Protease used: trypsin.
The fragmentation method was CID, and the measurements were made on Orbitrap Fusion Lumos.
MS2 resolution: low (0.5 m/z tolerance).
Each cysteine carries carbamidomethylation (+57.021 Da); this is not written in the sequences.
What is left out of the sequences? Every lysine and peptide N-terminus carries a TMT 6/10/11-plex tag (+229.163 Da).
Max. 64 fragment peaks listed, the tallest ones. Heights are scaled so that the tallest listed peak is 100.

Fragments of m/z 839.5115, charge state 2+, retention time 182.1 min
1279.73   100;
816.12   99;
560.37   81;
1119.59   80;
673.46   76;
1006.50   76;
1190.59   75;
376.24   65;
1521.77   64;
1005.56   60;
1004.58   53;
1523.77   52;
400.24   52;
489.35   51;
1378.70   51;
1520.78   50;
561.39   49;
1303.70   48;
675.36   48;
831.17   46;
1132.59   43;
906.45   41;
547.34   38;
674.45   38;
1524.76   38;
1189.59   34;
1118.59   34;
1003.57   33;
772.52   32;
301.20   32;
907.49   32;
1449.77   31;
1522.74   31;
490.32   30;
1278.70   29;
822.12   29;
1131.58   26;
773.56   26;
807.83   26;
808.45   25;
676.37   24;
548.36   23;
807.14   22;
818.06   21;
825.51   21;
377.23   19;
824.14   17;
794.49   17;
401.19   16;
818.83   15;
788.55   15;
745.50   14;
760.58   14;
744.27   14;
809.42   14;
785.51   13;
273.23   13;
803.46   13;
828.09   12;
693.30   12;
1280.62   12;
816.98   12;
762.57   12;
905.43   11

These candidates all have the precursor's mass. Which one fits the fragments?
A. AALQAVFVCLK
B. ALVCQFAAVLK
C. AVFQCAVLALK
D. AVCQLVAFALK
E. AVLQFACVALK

Choice C, AVFQCAVLALK. b and y ion matches: 4 for A, 6 for B, 16 for C, 8 for D and 9 for E.

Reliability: 99%
Fragment ions: 376.24 y1; 489.35 y2; 560.37 y3; 673.46 y4; 772.52 y5; 1003.57 y7; 1131.58 y8; 1278.70 y9; 301.20 b1; 400.24 b2; 547.34 b3; 675.36 b4; 906.45 b6; 1005.56 b7; 1118.59 b8; 1189.59 b9; 825.51 y6-H2O; 273.23 a1; 377.23 y1 isotope; 401.19 b2 isotope; 674.45 y4 isotope; 676.37 b4 isotope